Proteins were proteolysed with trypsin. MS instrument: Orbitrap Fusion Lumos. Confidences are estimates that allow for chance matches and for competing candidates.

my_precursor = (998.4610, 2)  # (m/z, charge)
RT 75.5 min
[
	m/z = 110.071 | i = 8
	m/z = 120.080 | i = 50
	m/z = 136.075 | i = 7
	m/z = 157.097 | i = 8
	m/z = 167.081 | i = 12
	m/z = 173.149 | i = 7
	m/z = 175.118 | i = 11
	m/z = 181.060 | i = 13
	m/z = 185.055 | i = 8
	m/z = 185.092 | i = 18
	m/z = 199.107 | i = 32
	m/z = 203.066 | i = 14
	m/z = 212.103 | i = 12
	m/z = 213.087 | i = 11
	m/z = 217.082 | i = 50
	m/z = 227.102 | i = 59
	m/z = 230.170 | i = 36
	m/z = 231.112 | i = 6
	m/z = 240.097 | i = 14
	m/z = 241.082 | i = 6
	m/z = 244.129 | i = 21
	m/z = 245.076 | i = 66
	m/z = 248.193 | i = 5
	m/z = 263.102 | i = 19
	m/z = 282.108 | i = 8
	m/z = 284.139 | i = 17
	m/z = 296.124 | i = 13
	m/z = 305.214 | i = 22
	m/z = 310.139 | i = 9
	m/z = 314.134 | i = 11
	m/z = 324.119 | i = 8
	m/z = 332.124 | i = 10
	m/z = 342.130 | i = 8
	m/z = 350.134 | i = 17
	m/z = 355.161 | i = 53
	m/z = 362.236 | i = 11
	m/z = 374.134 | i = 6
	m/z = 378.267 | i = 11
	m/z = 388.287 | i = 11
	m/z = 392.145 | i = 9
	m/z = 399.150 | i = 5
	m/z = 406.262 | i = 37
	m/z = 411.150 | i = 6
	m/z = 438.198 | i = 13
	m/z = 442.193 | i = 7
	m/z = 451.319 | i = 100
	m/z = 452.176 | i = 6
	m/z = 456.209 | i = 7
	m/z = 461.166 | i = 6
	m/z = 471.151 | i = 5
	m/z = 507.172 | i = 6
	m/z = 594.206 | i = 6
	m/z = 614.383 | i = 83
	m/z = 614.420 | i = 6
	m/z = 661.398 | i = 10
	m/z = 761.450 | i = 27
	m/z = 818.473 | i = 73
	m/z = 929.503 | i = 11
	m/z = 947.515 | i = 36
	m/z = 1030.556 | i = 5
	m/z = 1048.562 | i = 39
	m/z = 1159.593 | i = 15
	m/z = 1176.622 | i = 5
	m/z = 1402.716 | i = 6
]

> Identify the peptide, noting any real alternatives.
DEFDSPEQTEGFYK[+304.2071], probability 99%

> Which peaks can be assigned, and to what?
451.319 [y1 +K[+304.2071]], 614.383 [y2 +Y], 761.450 [y3 +F], 818.473 [y4 +G], 947.515 [y5 +E], 1048.562 [y6 +T], 1176.622 [y7 +Q], 1402.716 [y9 +PE], 245.076 [b2 +DE], 392.145 [b3 +F], 507.172 [b4 +D], 594.206 [b5 +S], 929.503 [y5-H2O], 1030.556 [y6-H2O], 1159.593 [y7-NH3], 374.134 [b3-H2O], 217.082 [a2], 157.097 [internal-SP-CO], 167.081 [internal-SP-H2O], 185.055 [internal-DS-H2O], 185.092 [internal-SP], 199.107 [internal-PE-CO], 203.066 [internal-DS], 227.102 [internal-PE], 263.102 [internal-FD], 296.124 [internal-SPE-H2O], 314.134 [internal-SPE], 332.124 [internal-FDS-H2O], 350.134 [internal-FDS], 355.161 [internal-PEQ], 442.193 [internal-SPEQ], 456.209 [internal-PEQT], 120.080 [imm. F], 136.075 [imm. Y], 305.214 [cleaved tag]

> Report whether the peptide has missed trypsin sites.
Missed sites: 0.

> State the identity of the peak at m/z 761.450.
That's y3 at m/z 761.450, in other words the last 3 residues (FYK), charge 1+.

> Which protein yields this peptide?
Ribosomal L1 domain-containing protein 1 (Rsl1d1, Q8BVY0), residues 101 to 114.

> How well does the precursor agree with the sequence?
The deviation from the calculated m/z of 998.4608 is +0.2 ppm.